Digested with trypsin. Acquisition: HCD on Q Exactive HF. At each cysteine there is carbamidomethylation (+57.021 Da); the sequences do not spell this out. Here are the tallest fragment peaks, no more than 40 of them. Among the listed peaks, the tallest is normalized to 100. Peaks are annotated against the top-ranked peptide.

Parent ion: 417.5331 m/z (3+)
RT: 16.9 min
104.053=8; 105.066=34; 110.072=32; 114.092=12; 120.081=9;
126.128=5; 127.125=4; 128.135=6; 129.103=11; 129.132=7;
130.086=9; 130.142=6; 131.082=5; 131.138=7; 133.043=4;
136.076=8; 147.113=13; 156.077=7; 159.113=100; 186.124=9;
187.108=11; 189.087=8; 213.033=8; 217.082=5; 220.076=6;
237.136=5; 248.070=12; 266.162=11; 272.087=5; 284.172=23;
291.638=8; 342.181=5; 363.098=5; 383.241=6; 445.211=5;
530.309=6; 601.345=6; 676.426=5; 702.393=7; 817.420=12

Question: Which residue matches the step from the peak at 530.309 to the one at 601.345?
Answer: Gap 71.036: alanine (A), residue mass 71.037.

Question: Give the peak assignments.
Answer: 147.113 y1, 284.172 y2, 383.241 y3, 530.309 y4, 601.345 y5, 702.393 y6, 817.420 y7, 187.108 b2, 129.103 y1-H2O, 130.086 y1-NH3, 266.162 y2-H2O, 159.113 a2, 189.087 internal DT-CO, 217.082 internal DT, 220.076 internal SC-CO, 237.136 internal VH, 248.070 internal SC, 363.098 internal SCD, 110.072 immonium H, 120.081 immonium F, 133.043 immonium C(cam)

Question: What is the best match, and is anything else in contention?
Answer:
#1 SVSCDTAFVHK (0.99)

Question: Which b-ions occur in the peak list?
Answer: b2.

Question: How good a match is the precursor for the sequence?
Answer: The deviation from the calculated m/z of 417.5327 is +1.1 ppm.

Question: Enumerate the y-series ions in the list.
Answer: y1, y2, y3, y4, y5, y6 and y7.